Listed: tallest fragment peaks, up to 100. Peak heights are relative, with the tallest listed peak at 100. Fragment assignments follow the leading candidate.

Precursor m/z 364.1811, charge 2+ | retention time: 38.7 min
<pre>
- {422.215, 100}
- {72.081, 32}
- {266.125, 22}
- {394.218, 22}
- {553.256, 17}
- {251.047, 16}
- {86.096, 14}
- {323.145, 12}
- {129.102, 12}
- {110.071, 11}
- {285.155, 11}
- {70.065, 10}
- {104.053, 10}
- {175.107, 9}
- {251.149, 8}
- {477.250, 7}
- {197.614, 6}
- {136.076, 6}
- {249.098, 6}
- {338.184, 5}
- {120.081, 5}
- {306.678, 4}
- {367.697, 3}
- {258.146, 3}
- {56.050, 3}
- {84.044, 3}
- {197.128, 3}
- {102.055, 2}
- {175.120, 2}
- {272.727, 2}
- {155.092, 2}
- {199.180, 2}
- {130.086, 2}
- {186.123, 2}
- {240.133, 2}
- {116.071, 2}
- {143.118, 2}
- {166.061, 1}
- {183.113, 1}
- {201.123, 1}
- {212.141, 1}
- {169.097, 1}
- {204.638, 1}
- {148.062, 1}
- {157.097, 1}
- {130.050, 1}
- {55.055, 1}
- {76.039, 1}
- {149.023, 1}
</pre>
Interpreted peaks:
m/z 76.039: y1
m/z 175.107: y2
m/z 266.125: b2
m/z 323.145: b3
m/z 422.215: b4
m/z 553.256: b5
m/z 157.097: y2-H2O
m/z 249.098: b2-NH3
m/z 394.218: a4
m/z 285.155: int QGV
m/z 72.081: imm(V)
m/z 84.044: imm(Q-NH3)
m/z 104.053: imm(M)
m/z 110.071: imm(H)
Peptide call: HQGVMVG
Est. probability: 0.95
PTMs: none; Calculated mass: 726.3483 Da; Error: -0.9 ppm; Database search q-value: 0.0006; Precursor neutral mass: 726.348 Da

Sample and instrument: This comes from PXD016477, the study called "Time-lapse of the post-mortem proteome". The origin of the sample is Mus musculus. Experimental condition: strain: CBB6F1; material: mandible (dentary); genotype: wild type; treatment: post-mortem at 21 °C; time: 24 h post-mortem. Enzymatic digestion was performed using trypsin. Acquisition instrument: Q Exactive.